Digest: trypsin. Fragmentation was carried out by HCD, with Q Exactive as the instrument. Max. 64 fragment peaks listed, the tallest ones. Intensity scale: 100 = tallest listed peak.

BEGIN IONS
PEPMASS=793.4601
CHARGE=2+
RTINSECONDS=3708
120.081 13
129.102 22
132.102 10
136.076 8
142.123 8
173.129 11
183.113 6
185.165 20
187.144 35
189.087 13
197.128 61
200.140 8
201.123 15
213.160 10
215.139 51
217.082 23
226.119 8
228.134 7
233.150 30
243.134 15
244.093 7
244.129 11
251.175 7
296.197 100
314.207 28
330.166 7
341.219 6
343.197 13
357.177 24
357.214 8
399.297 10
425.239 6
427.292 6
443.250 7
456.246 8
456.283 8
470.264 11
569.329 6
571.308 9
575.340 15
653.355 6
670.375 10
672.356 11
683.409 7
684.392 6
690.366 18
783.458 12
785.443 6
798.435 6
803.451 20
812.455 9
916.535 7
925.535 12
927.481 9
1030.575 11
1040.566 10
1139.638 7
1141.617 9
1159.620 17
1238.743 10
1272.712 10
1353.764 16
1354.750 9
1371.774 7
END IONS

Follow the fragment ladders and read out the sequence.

The precursor appears at m/z 793.4601 with charge 2+; its neutral mass is 1584.906 Da.

y fragments, read from the C-terminus, starting with one water and one proton (19.018):
y1 132.102: +113.084 = L/I
y2 233.150: +101.048 = T
y(n) 575.340: +342.190 = a gap that may be R + W (this step gives no order)
y(n) 690.366: +115.026 = D
y(n) 803.451: +113.085 = L/I
y(n) 916.535: +113.084 = L/I
y(n) 1030.575: +114.040 = N
y(n) 1159.620: +129.045 = E
y(n) 1272.712: +113.092 = L/I
y(n) 1371.774: +99.062 = V
The last y ion falls 214.14 short of MH+, which corresponds to a gap that may be L/I + T (this step gives no order)

b series read N-terminus first; origin at a proton (1.007):
b2 215.139: +214.132 = a gap that may be L/I + T (this step gives no order)
b3 314.207: +99.068 = V
b4 427.292: +113.085 = L/I
b6 670.375: +243.083 = a gap that may be D + Q, or E + N, or G + W (this step gives no order)
b7 783.458: +113.083 = L/I
b(n) 1238.743: +455.285 = a gap of unknown composition
b(n) 1353.764: +115.021 = D
Gap from the last b ion to MH+ - H2O: 214.14 = a gap that may be L/I + T (this step gives no order)

Given the precursor mass, the b ion at 1238.743 and the y ion at 575.340 break bonds that are 227.16 apart: a gap that may be K + V (this step gives no order)

These singly charged ions give only part of the sequence: (214.132 Da)VLENLLD(227.16 Da)DTL. Mass does not tell L from I, so L stands for either.

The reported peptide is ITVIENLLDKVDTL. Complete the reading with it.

Gap 214.132 -> IT (214.132)
Gap 227.16 -> KV (227.163)
Its calculated mass is 1584.897 Da, and the precursor gives 1584.906.

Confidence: 99%
Fragment annotation:
* 132.102 = y1
* 173.129 = TV-28 internal
* 183.113 = TV-18 internal
* 185.165 = VI-28 internal
* 187.144 = a2
* 189.087 = DT-28 internal
* 197.128 = b2-18
* 200.140 = NL-28 internal
* 201.123 = TV internal
* 213.160 = VI internal
* 215.139 = b2
* 217.082 = DT internal
* 228.134 = NL internal
* 233.150 = y2
* 243.134 = IE internal
* 244.093 = EN internal
* 244.129 = DK internal
* 296.197 = b3-18
* 314.207 = b3
* 330.166 = y3-18
* 341.219 = NLL internal
* 343.197 = DKV internal
* 357.177 = IEN internal
* 357.214 = LDK internal
* 399.297 = a4
* 427.292 = b4
* 443.250 = TVIE internal
* 456.246 = VIEN internal
* 456.283 = LDKV internal
* 470.264 = IENL internal
* 571.308 = y10-18^2
* 575.340 = y5
* 653.355 = b6-17
* 670.375 = b6
* 672.356 = y6-18
* 690.366 = y6
* 783.458 = b7
* 785.443 = y7-18
* 803.451 = y7
* 916.535 = y8
* 1030.575 = y9
* 1141.617 = y10-18
* 1159.620 = y10
* 1238.743 = b11
* 1272.712 = y11
* 1353.764 = b12
* 1354.750 = y12-17
* 1371.774 = y12